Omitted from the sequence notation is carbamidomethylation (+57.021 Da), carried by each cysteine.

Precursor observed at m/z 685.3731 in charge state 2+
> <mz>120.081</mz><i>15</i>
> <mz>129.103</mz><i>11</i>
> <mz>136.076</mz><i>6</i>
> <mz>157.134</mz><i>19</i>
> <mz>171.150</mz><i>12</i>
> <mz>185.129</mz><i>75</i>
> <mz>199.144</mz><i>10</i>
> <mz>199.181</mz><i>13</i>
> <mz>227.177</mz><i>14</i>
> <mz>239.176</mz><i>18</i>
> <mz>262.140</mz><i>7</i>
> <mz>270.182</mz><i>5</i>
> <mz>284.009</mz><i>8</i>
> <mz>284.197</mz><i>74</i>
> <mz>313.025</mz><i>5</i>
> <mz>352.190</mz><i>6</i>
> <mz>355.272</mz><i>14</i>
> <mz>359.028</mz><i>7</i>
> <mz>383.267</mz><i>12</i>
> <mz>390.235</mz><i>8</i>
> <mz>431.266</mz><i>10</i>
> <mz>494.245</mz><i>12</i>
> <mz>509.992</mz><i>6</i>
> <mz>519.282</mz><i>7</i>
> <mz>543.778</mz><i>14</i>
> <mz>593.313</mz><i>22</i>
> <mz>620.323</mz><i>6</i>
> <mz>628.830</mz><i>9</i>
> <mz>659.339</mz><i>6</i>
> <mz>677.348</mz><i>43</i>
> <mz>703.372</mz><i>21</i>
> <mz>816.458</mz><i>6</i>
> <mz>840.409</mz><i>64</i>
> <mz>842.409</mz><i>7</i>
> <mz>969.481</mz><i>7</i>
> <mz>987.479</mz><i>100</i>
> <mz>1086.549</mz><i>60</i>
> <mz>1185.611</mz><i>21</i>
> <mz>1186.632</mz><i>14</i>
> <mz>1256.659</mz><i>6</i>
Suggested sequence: LAVVFYGTEKDK (confidence 99%)
PTMs: none; Error: +2.0 ppm; Explained intensity: 83%; Bond coverage: 10 of 11; Observed mass: 1368.732 Da
Explained peaks: immonium F at 120.081 | y1-18 at 129.103 | immonium Y at 136.076 | a2 at 157.134 | internal-VV-28 at 171.150 | b2 at 185.129 | internal-VV at 199.144 | y2 at 262.140 | internal-AVV at 270.182 | b3 at 284.197 | a4 at 355.272 | b4 at 383.267 | y3 at 390.235 | y8^2+ at 494.245 | y4 at 519.282 | y9^2+ at 543.778 | y10^2+ at 593.313 | y5 at 620.323 | y11^2+ at 628.830 | y6-18 at 659.339 | y6 at 677.348 | y7 at 840.409 | y8-18 at 969.481 | y8 at 987.479 | y9 at 1086.549 | y10 at 1185.611 | y11 at 1256.659

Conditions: The sample analysed here came from Homo sapiens. Method used for fragmentation: HCD.